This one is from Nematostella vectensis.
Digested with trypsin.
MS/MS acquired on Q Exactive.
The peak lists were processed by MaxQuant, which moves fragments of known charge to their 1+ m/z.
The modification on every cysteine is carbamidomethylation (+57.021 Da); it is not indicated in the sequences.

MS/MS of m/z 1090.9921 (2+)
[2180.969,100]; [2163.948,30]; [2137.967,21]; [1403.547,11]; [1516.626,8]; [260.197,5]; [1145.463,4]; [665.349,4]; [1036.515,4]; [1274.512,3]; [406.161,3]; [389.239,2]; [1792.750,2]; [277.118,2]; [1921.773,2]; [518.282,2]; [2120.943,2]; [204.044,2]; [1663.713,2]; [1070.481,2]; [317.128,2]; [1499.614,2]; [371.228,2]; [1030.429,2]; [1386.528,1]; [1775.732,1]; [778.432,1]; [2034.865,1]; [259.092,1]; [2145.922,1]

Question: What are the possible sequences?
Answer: {"[+43.0058]-CLANNREEDEEIFEELK": "good"}

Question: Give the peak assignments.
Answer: b1 = 204.044 | y2 = 260.197 | b2 = 317.128 | y3-H2O = 371.228 | y3 = 389.239 | int. FEE = 406.161 | y4 = 518.282 | y5 = 665.349 | y6 = 778.432 | b8 = 1030.429 | y8 = 1036.515 | b9 = 1145.463 | b10 = 1274.512 | b11-NH3 = 1386.528 | b11 = 1403.547 | b12-NH3 = 1499.614 | b12 = 1516.626 | b13 = 1663.713 | b14-NH3 = 1775.732 | b14 = 1792.750 | b15 = 1921.773 | b16 = 2034.865 | prec = 2180.969

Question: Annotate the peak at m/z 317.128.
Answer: It is b2 at m/z 317.128: the first 2 residues (CL), charge 1+.

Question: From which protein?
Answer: ADF-H domain-containing protein (NEMVEDRAFT_v1g236760, A7RYS8), residues 57 to 73.

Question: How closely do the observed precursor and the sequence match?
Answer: Since the calculated m/z is 1090.9919, the error works out to +0.2 ppm.